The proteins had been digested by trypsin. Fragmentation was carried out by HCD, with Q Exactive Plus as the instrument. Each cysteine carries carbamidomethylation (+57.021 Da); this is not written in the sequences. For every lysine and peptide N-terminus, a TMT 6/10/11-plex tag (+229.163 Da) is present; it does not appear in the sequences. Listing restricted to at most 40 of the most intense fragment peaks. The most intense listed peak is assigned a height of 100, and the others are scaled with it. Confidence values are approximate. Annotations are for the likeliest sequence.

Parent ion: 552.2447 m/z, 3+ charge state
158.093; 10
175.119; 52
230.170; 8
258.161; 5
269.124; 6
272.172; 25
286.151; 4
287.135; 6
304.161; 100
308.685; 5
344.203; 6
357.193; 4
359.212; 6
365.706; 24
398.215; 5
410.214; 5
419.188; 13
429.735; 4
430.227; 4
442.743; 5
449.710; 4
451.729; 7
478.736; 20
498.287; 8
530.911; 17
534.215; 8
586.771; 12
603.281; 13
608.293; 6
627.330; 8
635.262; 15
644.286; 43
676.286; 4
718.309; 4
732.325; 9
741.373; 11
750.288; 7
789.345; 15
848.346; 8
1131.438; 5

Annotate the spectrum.
y1 = 175.12; y2 = 304.16; y3 = 419.19; y4 = 534.22; y5 = 635.26; y6 = 750.29; b1 = 359.21; b2++ = 258.16; b9++ = 676.29; y1-NH3 = 158.09; y2-H2O = 286.15; y2-NH3 = 287.14; b2-NH3 = 498.29; b3-NH3 = 627.33; b4-NH3 = 741.37; parent-CH4SO+++ = 530.91; cleaved tag = 230.17

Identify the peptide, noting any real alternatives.
- ERENM(ox)DTDDER | confident

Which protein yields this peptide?
60S ribosomal export protein NMD3 (NMD3, Q96D46), residues 427 to 437.

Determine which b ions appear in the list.
b1, b2 and b9.

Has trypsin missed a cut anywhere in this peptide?
n = 1; after R2.